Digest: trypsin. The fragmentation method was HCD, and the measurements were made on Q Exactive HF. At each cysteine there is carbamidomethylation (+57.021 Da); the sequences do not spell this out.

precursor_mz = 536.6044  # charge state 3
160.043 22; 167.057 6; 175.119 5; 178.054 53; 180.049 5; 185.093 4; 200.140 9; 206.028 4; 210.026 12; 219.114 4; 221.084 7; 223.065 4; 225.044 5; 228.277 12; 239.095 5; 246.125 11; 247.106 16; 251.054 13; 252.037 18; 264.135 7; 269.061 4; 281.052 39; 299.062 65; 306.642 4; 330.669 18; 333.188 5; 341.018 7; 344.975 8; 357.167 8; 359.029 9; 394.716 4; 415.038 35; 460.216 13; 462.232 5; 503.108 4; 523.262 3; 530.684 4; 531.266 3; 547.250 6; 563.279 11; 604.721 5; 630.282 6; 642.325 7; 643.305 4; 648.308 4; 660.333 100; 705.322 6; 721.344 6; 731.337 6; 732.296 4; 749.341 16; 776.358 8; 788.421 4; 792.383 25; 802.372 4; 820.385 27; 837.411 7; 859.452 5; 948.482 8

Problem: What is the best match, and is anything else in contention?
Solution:
1. RSTDSTTAKPTESAR [0.99]

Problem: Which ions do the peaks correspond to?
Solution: [(660.333, "y6"), (820.385, "b8"), (792.383, "a8"), (330.669, "y6^2"), (749.341, "b7"), (460.216, "b4"), (563.279, "y5"), (948.482, "b9"), (642.325, "y6-H2O"), (731.337, "b7-H2O"), (721.344, "a7"), (630.282, "b6-H2O"), (547.250, "b5"), (175.119, "y1"), (333.188, "y3"), (859.452, "y8"), (462.232, "y4"), (394.716, "y7^2"), (788.421, "y7"), (802.372, "b8-H2O"), (643.305, "y6-NH3"), (523.262, "b10^2")]

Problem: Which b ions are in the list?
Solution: b4, b5, b7, b8, b9 and b10.

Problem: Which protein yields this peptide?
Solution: Adipocyte plasma membrane-associated protein (DBV15_04687, A0A4S2K855, Temnothorax longispinosus), residues 428 to 442.

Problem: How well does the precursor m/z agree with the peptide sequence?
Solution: With a calculated m/z of 536.6043, the error comes to +0.2 ppm.